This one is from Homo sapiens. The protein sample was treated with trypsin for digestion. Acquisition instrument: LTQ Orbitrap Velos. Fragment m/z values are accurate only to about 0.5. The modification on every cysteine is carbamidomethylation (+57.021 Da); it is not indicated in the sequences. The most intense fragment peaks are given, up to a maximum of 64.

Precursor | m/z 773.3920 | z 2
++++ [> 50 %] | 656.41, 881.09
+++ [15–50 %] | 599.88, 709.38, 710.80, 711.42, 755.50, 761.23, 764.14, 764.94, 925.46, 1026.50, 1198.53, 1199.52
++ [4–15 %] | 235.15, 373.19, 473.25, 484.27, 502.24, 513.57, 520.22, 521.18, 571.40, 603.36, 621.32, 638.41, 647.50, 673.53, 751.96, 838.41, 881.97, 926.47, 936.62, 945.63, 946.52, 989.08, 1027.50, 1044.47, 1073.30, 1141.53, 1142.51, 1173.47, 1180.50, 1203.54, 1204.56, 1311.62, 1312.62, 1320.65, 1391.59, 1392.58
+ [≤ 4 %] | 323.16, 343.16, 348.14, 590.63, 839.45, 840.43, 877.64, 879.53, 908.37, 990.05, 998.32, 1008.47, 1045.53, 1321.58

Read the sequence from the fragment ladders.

Precursor neutral mass is 1544.769 Da (m/z 773.3920, charge state 2+).

For the y series, read from the C-terminus and start from water plus a proton (19.018):
y(n) 373.19: +354.17 = a gap, not read here
y(n) 502.24: +129.05 = E
y(n) 638.41: +136.17 = a gap, not read here
y(n) 709.38: +70.97 = A
y(n) 838.41: +129.03 = E
y(n) 925.46: +87.05 = S
y(n) 1026.50: +101.04 = T
y(n) 1141.53: +115.03 = D
y(n) 1198.53: +57.00 = G
y(n) 1311.62: +113.09 = L/I
From the end of the y ladder to the whole peptide (MH+): 234.16 = tentatively A + Y, or F + S, or H + P, or M(+15.99) + S, order unknown

With a proton (1.007) as the starting point, the b ladder from the N-terminus reads:
b2 235.15: +234.14 = tentatively A + Y, or F + S, or H + P, or M(+15.99) + S, order unknown
b3 348.14: +112.99 = L/I
b5 520.22: +172.08 = tentatively A + T, or D + G, order unknown
b(n) 908.37: +388.15 = a gap, not read here
b(n) 1044.47: +136.10 = a gap, not read here
b(n) 1173.47: +129.00 = E
b(n) 1320.65: +147.18 = F
b(n) 1391.59: +70.94 = A
From the end of the b ladder to the whole peptide (MH+, less water): 136.18 = a gap, not read here

Sequence with mass gaps: <gap 234.14>LGDTSEA<gap 136.10>EFA<gap 136.18>. Mass does not tell L from I, so L stands for either.

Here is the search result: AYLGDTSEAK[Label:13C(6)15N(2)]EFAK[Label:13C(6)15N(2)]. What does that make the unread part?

234.14 = AY (calculated 234.100)
136.10 = K[Label:13C(6)15N(2)] (calculated 136.109)
136.18 = K[Label:13C(6)15N(2)] (calculated 136.109)
Its calculated mass is 1544.769 Da, and the precursor gives 1544.769.

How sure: high, 99%
Peak assignments: b2 (235.15) | b3 (348.14) | y3 (373.19) | y4-H2O (484.27) | y4 (502.24) | b5 (520.22) | y10++ (571.40) | y11++ (599.88) | b6-H2O (603.36) | y5 (638.41) | y12-H2O++ (647.50) | y12++ (656.41) | y6 (709.38) | parent-H2O++ (764.14) | y7 (838.41) | y7 M+1 (839.45) | b9 (908.37) | y8 (925.46) | y8 M+1 (926.47) | y9-H2O (1008.47) | y9 (1026.50) | y9 M+1 (1027.50) | b10 (1044.47) | b10 M+1 (1045.53) | y10 (1141.53) | y10 M+1 (1142.51) | b11 (1173.47) | y11-H2O (1180.50) | y11 (1198.53) | y11 M+1 (1199.52) | y12 (1311.62) | y12 M+1 (1312.62) | b12 (1320.65) | b12 M+1 (1321.58) | b13 (1391.59) | b13 M+1 (1392.58)